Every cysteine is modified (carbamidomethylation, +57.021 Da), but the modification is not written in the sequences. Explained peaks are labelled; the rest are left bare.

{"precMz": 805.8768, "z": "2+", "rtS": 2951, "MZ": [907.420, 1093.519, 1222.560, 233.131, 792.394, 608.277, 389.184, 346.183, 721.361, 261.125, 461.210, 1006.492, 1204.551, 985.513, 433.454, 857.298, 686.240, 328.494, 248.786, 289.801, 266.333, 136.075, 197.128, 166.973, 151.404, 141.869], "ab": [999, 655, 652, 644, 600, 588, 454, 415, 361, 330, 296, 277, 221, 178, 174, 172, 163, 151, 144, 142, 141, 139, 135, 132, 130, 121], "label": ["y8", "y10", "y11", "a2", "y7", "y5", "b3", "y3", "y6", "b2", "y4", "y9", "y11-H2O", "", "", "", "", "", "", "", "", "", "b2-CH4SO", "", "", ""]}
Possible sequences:
* M(ox)LQESVDALFDNGR 0.99
Mods: oxidation on M1
Calculated mass: 1609.7406 Da
Precursor mass error: -1.0 ppm
Share of listed intensity explained: 79%
Cleavages seen: 10 of 13
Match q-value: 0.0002
Taxon: Mycolicibacterium smegmatis
Measured neutral mass: 1609.739 Da
Stretches of unproven order: M1-L2, N12-R14

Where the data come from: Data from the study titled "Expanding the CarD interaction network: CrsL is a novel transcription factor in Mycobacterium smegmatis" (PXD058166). The sample was obtained from Mycolicibacterium smegmatis. The sample: material: cells; genotype: CarD-FLAG; treatment: anhydrotetracycline induction; dose: 1 ng/mL anhydrotetracycline; time: stationary phase (24 h); medium: Middlebrook 7H9 with 0.2% glycerol and 0.05% Tween 80; extract: anti-FLAG immunoprecipitation eluate. The digesting enzyme was trypsin. Tandem mass spectra were obtained on Orbitrap Fusion Lumos by means of HCD fragmentation.